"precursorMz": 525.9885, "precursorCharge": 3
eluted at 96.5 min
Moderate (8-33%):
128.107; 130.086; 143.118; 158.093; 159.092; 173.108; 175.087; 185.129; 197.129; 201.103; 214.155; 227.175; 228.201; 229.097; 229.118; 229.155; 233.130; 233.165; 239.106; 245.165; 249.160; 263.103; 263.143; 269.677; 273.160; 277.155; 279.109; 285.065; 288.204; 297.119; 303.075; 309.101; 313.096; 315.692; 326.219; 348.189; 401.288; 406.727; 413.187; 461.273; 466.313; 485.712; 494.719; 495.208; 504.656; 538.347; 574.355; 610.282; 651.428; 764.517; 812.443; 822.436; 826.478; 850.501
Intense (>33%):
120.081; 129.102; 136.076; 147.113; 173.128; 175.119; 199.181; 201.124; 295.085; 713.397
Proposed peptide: IRPVM[Oxidation]QALLHIIR
Reliability: firm, 99%
Formula: C71H126N22O16S
Theoretical neutral mass: 1574.9443 Da
Error: -0.4 ppm
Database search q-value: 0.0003
Source protein: Importin-7 (IPO7, O95373)
Peak assignments: 158.09 y1-NH3; 175.12 y1; 269.68 y4 2+; 288.20 y2; 326.22 y5 2+; 401.29 y3; 406.73 b7 2+; 466.31 b4; 504.66 precursor-CH4SO 3+; 538.35 y4; 651.43 y5; 764.52 y6; 812.44 b7

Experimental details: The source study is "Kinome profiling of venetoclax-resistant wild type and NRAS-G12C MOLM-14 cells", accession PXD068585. Biological source: Homo sapiens. Experimental condition: strain: MOLM-14; material: cells; genotype: NRAS G12C; extract: multiplexed kinase inhibitor bead enrichment. Cleaved with trypsin. The instrument in this experiment was Q Exactive HF; ions were fragmented by HCD.